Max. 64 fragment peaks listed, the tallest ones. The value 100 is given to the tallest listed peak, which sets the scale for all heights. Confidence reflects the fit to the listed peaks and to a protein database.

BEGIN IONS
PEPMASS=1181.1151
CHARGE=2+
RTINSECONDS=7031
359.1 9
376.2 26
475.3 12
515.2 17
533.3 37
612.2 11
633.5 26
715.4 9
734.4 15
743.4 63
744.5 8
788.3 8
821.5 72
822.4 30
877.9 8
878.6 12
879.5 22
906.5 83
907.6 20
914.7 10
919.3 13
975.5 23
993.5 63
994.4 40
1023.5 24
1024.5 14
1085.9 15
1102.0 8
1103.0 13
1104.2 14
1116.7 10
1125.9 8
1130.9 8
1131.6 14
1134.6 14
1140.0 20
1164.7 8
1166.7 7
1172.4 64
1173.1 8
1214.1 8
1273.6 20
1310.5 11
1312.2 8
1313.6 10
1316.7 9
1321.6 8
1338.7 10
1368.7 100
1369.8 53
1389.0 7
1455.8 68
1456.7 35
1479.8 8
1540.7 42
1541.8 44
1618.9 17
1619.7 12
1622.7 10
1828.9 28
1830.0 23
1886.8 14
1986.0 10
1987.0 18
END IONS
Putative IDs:
- (tmt)-ESSPLYSPTFSDSTSAVK(tmt) (prob. 99%)
Modified residues: a TMT 6/10/11-plex tag on the N-terminus and a TMT 6/10/11-plex tag on K18
Formula: C99[13C]8H167N21[15N]2O36
Calculated monoisotopic mass: 2360.2153 Da
Precursor mass error: +0.1 ppm
Matched intensity: 78%
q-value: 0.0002
Protein's organism: Homo sapiens
Neutral mass: 2360.216 Da
Peak assignments: 1368.7: y11, 906.5: b6, 821.5: y6, 1455.8: y12, 1172.4: parent-H2O²⁺, 743.4: b5, 993.5: b7, 1369.8: y11 isotope, 1541.8: b12 isotope, 1540.7: b12, 994.4: b7 isotope, 533.3: b3, 1456.7: y12 isotope, 822.4: y6 isotope, 1828.9: y15, 633.5: y4, 376.2: y1, 1023.5: y8, 1830.0: y15 isotope, 975.5: b7-H2O, 907.6: b6 isotope, 515.2: b3-H2O, 1618.9: y13, 734.4: y5, 1886.8: b16, 1024.5: y8 isotope, 878.6: a6, 1619.7: y13 isotope, 475.3: y2, 612.2: b4-H2O, 1338.7: b10, 1986.0: b17 or y17-NH3, 715.4: a5, 359.1: b1, 744.5: b5 isotope, 1321.6: b10-NH3

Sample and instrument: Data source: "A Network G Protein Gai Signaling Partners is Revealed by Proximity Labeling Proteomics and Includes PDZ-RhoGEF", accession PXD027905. Derived from Homo sapiens. Protein digestion was performed with trypsin. Fragmentation by CID; spectra measured on Orbitrap Fusion. Fragment tolerance: 0.5 m/z.